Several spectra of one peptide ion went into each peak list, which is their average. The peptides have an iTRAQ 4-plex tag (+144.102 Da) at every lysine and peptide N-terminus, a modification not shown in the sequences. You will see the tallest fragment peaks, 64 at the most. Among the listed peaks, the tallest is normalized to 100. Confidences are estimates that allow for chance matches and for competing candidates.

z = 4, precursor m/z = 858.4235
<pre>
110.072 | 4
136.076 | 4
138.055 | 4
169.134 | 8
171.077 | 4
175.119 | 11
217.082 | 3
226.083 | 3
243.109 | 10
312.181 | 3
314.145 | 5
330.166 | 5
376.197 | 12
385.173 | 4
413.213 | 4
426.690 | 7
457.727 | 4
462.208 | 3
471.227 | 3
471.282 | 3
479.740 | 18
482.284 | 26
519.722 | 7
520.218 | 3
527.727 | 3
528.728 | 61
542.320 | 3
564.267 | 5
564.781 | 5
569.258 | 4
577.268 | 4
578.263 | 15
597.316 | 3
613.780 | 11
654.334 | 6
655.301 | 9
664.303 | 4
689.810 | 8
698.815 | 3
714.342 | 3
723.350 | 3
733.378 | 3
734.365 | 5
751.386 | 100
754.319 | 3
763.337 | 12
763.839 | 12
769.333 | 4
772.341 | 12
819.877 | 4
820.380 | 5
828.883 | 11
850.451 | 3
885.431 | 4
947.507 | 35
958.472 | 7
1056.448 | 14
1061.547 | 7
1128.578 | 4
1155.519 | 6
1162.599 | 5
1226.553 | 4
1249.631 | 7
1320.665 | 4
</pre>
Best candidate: RTS(+79.97)AETADVATSELLVNQASTNPVPGDGLHR
Assignment confidence: moderate
Could also be: RT(+79.97)SAETADVATSELLVNQASTNPVPGDGLHR [very low]
Source protein: Target of EGR1 protein 1 (Toe1, Q9D2E2) | Residues: 410-440
Ion assignments under the best match:
110.07 imm H
175.12 y(1)
217.08 int(SE)
243.11 int(NQ)
312.18 y(2)
314.15 int(NQA)
330.17 int(SEL)
376.20 y(7)++
385.17 b(5)++
413.21 int(VNQA)
426.69 b(6)-H2O++
462.21 b(7)-H2O++
471.28 b(3)-H3PO4
479.74 b(8)-H3PO4++
482.28 y(4)
519.72 b(8)-H2O++
520.22 b(8)-NH3++
528.73 b(8)++
542.32 b(4)-H3PO4
569.26 b(3)
577.27 int(PGDGLH)
578.26 b(9)++
597.32 y(5)
613.78 b(10)++
654.33 y(6)
655.30 b(11)-H2O++
664.30 b(11)++
698.82 b(12)-H2O++
723.35 b(13)-H3PO4++
733.38 y(7)-H2O
734.37 y(7)-NH3
751.39 y(7)
763.34 b(13)-H2O++
763.84 b(13)-H2O++ iso1
769.33 b(5)
772.34 b(13)++
819.88 b(14)-H2O++
820.38 b(14)-NH3++
828.88 b(14)++
850.45 y(8)
885.43 b(15)++
947.51 y(9)
958.47 b(8)-H3PO4
1056.45 b(8)
1061.55 y(10)
1128.58 b(10)-H3PO4
1155.52 b(9)
1162.60 y(11)
1226.55 b(10)
1249.63 y(12)
1320.67 y(13)

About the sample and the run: The sample was sourced from Mus musculus. The method of fragmentation was HCD.